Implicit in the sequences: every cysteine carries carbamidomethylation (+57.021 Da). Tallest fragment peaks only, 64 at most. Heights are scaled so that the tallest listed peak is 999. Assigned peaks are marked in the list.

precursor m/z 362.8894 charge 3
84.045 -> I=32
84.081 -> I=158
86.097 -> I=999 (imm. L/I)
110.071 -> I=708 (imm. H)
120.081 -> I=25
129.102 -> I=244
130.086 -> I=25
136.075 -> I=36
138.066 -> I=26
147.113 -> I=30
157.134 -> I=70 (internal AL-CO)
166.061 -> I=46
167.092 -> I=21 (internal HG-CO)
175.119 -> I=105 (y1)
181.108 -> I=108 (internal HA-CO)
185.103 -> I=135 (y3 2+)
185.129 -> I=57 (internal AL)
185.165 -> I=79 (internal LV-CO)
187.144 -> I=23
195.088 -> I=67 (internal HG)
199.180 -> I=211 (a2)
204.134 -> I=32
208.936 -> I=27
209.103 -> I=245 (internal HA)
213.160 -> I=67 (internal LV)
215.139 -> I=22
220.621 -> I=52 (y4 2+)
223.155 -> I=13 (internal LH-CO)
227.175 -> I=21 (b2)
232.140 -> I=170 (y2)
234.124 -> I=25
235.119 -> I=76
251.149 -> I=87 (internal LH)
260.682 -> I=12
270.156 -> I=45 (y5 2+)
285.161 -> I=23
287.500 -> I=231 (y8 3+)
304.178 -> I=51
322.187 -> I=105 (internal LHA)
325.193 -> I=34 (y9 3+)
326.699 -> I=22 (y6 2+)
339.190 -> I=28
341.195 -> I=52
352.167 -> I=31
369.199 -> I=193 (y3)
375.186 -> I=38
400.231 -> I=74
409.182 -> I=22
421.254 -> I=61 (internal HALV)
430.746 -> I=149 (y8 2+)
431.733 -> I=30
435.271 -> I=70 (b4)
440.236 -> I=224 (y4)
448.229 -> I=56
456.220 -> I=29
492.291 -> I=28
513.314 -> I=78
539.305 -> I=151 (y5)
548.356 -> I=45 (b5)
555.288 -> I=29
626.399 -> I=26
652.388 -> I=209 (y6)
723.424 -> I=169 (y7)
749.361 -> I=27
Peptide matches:
* LLHALVAHGR | confident
Modifications: none
Bond coverage: 9 of 9
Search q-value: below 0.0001
Neutral mass: 1085.646 Da
Residues whose order the peaks leave open: none

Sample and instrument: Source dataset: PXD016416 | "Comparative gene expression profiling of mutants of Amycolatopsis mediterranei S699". Sample organism: Amycolatopsis mediterranei S699. Conditions of this sample: material: cells. Protease for the digest: trypsin. Acquisition instrument: Q Exactive.